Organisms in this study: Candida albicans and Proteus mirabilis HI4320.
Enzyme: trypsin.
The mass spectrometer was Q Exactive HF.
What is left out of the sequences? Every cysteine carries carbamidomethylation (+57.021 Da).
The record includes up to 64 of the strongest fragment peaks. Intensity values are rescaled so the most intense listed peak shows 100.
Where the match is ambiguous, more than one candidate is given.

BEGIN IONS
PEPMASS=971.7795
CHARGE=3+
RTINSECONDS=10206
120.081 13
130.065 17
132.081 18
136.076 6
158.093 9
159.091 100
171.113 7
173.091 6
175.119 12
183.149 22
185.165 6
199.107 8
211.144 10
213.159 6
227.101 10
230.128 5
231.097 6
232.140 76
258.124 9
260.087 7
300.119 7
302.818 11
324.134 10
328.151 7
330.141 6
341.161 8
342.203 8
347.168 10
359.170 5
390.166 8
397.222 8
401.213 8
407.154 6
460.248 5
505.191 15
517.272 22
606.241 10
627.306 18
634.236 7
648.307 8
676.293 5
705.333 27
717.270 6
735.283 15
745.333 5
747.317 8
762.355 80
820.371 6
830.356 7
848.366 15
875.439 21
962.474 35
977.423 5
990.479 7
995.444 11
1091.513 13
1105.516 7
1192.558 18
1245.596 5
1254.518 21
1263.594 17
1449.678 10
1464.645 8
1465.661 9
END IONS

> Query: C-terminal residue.
That is arginine (R).

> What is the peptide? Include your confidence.
TPEYDELFSGDPIWATESLGGMGLDGR [near certain]

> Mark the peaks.
159.09 immonium W | 762.36 y8 | 232.14 y2 | 962.47 y10 | 705.33 y7 | 517.27 y5 | 183.15 int(PI-CO) | 875.44 y9 | 1254.52 b11 | 1192.56 y12 | 1263.59 y13 | 735.28 b6 | 848.37 b7 | 505.19 int(PEYD) | 120.08 immonium F | 1091.51 y11 | 175.12 y1 | 995.44 b8 | 606.24 b5 | 347.17 y3 | 227.10 int(PE) | 1449.68 y14 | 211.14 int(PI) | 258.12 int(WA) | 158.09 y1-NH3 | 648.31 y6 | 1464.65 b13 | 397.22 int(PIW) | 341.16 int(WAT-H2O) | 747.32 int(PEYDEL) | 390.17 int(PEY) | 199.11 b2 | 634.24 int(PEYDE) | 260.09 int(SGD) | 328.15 b3 | 830.36 b7-H2O | 171.11 a2 | 136.08 immonium Y | 330.14 y3-NH3 | 231.10 int(TE) | 407.15 int(FSGD) | 820.37 a7 | 717.27 b6-H2O | 173.09 int(AT) | 230.13 int(WA-CO) | 460.25 y4 | 359.17 int(WAT) | 977.42 b8-H2O | 1245.60 y13-H2O | 745.33 y8-NH3
Likely interfering peptide: IVELAEALDSYIPEPER [z=2] - 213.16 b2 | 342.20 b3 | 401.21 y3 | 627.31 y5 | 1105.52 y9